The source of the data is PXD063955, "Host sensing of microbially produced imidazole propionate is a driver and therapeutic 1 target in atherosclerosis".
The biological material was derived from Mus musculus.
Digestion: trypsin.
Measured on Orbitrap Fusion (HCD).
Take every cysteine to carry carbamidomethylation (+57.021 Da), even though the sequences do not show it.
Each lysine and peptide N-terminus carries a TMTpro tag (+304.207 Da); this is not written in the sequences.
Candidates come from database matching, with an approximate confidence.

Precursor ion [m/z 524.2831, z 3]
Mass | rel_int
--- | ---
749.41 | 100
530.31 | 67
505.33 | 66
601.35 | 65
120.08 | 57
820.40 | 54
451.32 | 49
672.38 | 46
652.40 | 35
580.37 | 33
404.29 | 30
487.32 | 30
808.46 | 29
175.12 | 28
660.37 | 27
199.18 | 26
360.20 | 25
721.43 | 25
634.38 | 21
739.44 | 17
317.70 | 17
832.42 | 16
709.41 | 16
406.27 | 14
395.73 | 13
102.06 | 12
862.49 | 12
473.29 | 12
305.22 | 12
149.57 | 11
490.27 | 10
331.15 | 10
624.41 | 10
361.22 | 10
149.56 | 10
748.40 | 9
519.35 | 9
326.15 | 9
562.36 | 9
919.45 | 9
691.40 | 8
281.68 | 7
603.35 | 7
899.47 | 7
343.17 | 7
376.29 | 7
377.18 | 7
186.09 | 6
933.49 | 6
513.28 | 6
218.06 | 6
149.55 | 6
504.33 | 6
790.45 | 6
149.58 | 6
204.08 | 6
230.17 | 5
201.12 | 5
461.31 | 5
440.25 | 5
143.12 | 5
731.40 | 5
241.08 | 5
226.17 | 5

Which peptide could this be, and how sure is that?
1. VTFSCAAGLGQR (99%)

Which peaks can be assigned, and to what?
530.31 -> y5, 505.33 -> b2, 601.35 -> y6, 120.08 -> imm. F, 672.38 -> y7, 652.40 -> b3, 404.29 -> b1, 487.32 -> b2-H2O, 175.12 -> y1, 360.20 -> y3, 721.43 -> b4-H2O, 739.44 -> b4, 832.42 -> y8, 473.29 -> y4, 305.22 -> intact tag, 624.41 -> a3, 919.45 -> y9, 899.47 -> b5, 343.17 -> y3-NH3, 376.29 -> a1, 186.09 -> GQ internal, 513.28 -> y5-NH3

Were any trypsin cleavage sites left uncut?
Count: 0.

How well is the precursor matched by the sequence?
Calculated m/z 524.2825 implies an error of +1.1 ppm.

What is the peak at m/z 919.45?
m/z 919.45 = y9; the last 9 residues (SCAAGLGQR), charge 1+.